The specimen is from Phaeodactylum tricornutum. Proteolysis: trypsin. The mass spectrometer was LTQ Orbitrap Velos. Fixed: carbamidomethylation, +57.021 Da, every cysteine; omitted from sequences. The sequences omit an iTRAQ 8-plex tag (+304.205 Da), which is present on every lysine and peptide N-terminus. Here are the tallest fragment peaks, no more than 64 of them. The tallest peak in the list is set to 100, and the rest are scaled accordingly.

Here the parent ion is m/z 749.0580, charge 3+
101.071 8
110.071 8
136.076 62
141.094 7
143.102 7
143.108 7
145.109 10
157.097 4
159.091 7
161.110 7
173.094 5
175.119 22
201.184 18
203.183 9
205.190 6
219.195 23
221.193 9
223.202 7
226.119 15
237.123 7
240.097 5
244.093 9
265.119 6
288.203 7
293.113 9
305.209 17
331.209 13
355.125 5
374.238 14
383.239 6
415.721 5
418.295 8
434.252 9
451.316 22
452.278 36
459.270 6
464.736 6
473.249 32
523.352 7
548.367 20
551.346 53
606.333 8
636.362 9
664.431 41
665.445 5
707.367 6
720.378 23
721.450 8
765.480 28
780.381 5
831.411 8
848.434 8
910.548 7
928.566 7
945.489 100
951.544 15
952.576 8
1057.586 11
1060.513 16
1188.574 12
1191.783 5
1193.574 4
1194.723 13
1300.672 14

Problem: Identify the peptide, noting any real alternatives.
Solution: FVITYQ[+0.9840]QDPQNFQGVR
Match probability: 98%

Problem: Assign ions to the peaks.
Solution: 101.071 is immonium Q, 136.076 is immonium Y, 157.097 is internal GV, 175.119 is y1, 226.119 is internal PQ, 237.123 is internal TY-CO, 244.093 is internal QD, 265.119 is internal TY, 293.113 is internal YQ[+0.9840], 331.209 is y3, 452.278 is b1, 459.270 is y4, 464.736 is y8-NH3²⁺, 473.249 is y8²⁺, 523.352 is a2, 551.346 is b2, 606.333 is y5, 664.431 is b3, 720.378 is y6, 765.480 is b4, 831.411 is y7-NH3, 848.434 is y7, 945.489 is y8, 1057.586 is b6, 1060.513 is y9, 1188.574 is y10, 1300.672 is b8

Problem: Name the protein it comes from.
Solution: Transmembrane 9 superfamily member (RabX1, B7G0A0), residues 157 to 172.

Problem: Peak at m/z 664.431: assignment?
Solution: Peak at m/z 664.431, assigned b3: the first 3 residues (FVI), charge 1+.